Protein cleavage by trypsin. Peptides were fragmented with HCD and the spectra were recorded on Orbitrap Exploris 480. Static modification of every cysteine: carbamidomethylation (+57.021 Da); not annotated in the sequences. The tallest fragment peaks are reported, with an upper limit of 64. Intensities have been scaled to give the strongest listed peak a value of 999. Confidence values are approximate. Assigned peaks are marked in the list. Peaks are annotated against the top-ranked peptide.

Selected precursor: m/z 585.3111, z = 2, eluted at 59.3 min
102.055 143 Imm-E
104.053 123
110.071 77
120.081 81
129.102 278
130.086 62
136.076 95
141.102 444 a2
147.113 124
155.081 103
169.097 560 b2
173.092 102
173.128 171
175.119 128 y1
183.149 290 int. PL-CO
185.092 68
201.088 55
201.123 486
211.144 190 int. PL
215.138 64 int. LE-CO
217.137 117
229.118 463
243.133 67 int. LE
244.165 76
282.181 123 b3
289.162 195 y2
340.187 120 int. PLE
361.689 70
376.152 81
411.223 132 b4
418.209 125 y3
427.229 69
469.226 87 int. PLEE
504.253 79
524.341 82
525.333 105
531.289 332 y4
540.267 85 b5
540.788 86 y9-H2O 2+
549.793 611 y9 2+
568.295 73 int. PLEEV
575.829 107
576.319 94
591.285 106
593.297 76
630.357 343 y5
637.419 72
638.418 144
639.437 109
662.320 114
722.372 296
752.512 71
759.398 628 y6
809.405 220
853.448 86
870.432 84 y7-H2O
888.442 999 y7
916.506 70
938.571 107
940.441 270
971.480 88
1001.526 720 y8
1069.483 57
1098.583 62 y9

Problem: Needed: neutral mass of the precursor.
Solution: That works out to 1168.608 Da: (m/z − 1.00728) × 2.

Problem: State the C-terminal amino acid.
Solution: R, arginine.

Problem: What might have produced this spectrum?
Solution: {"APLEEVIENR": "99%"}
Probably co-isolated: VEMSPYDLSK [z=2] - y1 = 147.113; b2 = 229.118; y6 = 722.372; y7 = 809.405; y8 = 940.441; y9 = 1069.483